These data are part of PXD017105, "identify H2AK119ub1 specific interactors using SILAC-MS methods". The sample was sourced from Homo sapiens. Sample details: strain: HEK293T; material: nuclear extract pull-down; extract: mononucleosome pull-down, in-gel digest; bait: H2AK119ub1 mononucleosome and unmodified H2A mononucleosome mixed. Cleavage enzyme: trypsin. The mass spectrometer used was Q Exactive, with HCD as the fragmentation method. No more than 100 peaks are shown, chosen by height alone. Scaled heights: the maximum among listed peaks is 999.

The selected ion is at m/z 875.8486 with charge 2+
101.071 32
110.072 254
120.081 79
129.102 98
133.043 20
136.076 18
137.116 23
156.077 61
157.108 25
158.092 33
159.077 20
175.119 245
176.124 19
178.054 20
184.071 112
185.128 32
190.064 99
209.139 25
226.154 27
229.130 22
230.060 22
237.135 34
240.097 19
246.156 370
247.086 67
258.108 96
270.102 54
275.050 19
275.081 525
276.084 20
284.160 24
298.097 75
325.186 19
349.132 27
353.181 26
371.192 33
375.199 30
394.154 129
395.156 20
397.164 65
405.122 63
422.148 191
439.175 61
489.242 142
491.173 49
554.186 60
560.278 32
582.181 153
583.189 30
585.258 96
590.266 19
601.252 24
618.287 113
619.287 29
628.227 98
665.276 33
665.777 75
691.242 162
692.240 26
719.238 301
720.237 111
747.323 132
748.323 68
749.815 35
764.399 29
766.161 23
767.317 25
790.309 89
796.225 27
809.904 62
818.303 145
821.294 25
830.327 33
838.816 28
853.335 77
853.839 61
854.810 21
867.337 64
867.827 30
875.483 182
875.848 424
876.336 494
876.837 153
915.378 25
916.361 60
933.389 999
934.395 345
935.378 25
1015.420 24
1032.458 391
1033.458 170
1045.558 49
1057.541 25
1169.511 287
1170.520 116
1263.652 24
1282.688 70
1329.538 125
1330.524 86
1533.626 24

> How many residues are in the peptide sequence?
The peptide has 14 residues.

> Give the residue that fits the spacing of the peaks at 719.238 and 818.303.
Gap of 99.065 observed, consistent with residue mass 99.068 for valine (V).

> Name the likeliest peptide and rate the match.
[Carbamidomethyl]-C[Carbamidomethyl]GFC[Carbamidomethyl]HVGEEENEAR, probable, 90%

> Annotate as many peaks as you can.
933.389: y8 | 275.081: b2 | 875.848: prec++ | 1032.458: y9 | 246.156: y2 | 934.395: y8 iso1 | 719.238: b5 | 1169.511: y10 | 110.072: H immonium | 175.119: y1 | 422.148: b3 | 1033.458: y9 iso1 | 691.242: a5 | 582.181: b4 | 818.303: b6 | 489.242: y4 | 747.323: y6 | 394.154: a3 | 1329.538: y11 | 1170.520: y10 iso1 | 618.287: y5 | 720.237: b5 iso1 | 190.064: a1 | 585.258: y10++ | 790.309: a6 | 120.081: F immonium | 298.097: int C[Carbamidomethyl]H | 748.323: y6 iso1 | 247.086: a2 | 397.164: int C[Carbamidomethyl]HV | 867.337: prec-NH3++ | 554.186: a4 | 916.361: y8-NH3 | 270.102: int C[Carbamidomethyl]H-CO | 237.135: int HV | 665.276: y11++ | 158.092: y1-NH3 | 583.189: b4 iso1 | 375.199: y3 | 619.287: y5 iso1 | 692.240: a5 iso1 | 767.317: y13++ | 209.139: int HV-CO | 157.108: y1-H2O | 915.378: y8-H2O | 601.252: y5-NH3 | 1015.420: y9-NH3 | 1533.626: y13 | 229.130: y2-NH3 | 276.084: b2 iso1 | 395.156: a3 iso1 | 133.043: C(cam) immonium | 176.124: y1 iso1

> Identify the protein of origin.
PHD finger protein 6 (PHF6, Q8IWS0), residues 212 to 225.

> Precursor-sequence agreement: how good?
Computed m/z 875.8490, giving -0.5 ppm error.

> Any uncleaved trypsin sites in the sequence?
No missed sites.